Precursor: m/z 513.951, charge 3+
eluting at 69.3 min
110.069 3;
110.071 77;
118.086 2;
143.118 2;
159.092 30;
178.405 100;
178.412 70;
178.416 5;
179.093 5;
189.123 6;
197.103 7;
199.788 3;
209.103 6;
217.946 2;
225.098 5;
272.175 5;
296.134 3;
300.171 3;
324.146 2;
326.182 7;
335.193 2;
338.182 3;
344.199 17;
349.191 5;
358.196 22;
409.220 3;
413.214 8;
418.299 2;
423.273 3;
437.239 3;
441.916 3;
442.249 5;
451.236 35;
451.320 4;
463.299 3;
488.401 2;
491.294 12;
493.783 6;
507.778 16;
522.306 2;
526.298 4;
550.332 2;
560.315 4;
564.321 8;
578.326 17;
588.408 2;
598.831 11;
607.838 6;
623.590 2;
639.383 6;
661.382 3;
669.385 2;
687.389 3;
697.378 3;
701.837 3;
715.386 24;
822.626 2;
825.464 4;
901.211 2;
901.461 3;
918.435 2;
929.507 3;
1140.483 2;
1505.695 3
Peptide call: [+304.2071]-WSHWILSHAV
Confidence: 99%
Runners-up: none in contention
Modified residues: a TMTpro tag on the N-terminus | Molecular formula: C68[13C]7H107N17[15N]2O16 | Monoisotopic mass: 1538.8319 Da | Bonds covered: 9 of 9 | From protein: Argininosuccinate lyase (ASL, P04424) | Species: Homo sapiens | Order not fixed by the main ion series: none
Ions assigned:
110.069 3 [?];
110.071 77 [imm. H];
118.086 2 [y1];
143.118 2 [?];
159.092 30 [imm. W];
178.405 100 [?];
178.412 70 [?];
178.416 5 [?];
179.093 5 [?];
189.123 6 [y2];
197.103 7 [SH-CO internal];
199.788 3 [?];
209.103 6 [HA internal];
217.946 2 [?];
225.098 5 [SH internal];
272.175 5 [WI-CO internal];
296.134 3 [SHA internal];
300.171 3 [WI internal];
324.146 2 [HW internal];
326.182 7 [y3];
335.193 2 [?];
338.182 3 [LSH internal];
344.199 17 [?];
349.191 5 [b3-H2O^2];
358.196 22 [b3^2];
409.220 3 [LSHA internal];
413.214 8 [y4];
418.299 2 [?];
423.273 3 [?];
437.239 3 [?];
441.916 3 [?];
442.249 5 [?];
451.236 35 [b4^2];
451.320 4 [?];
463.299 3 [a1];
488.401 2 [?];
491.294 12 [b1];
493.783 6 [?];
507.778 16 [b5^2];
522.306 2 [?];
526.298 4 [y5];
550.332 2 [a2];
560.315 4 [b2-H2O];
564.321 8 [b6^2];
578.326 17 [b2];
588.408 2 [?];
598.831 11 [b7-H2O^2];
607.838 6 [b7^2];
623.590 2 [?];
639.383 6 [y6];
661.382 3 [?];
669.385 2 [?];
687.389 3 [a3];
697.378 3 [b3-H2O];
701.837 3 [?];
715.386 24 [b3];
822.626 2 [?];
825.464 4 [y7];
901.211 2 [?];
901.461 3 [b4];
918.435 2 [?];
929.507 3 [?];
1140.483 2 [?];
1505.695 3 [?]

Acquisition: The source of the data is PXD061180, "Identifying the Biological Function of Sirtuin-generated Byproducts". Sample origin: Homo sapiens. Sample details: strain: HCT116; material: cell lysate; extract: soluble fraction after 48-58 °C heat gradient; multiplexed treatments: water control, O-acetyl-ADP-ribose, ADP-ribose, nicotinamide, NAD, AMP (1 mM each). The protein sample was treated with trypsin for digestion. Instrument: Orbitrap Fusion Lumos; fragmentation: HCD.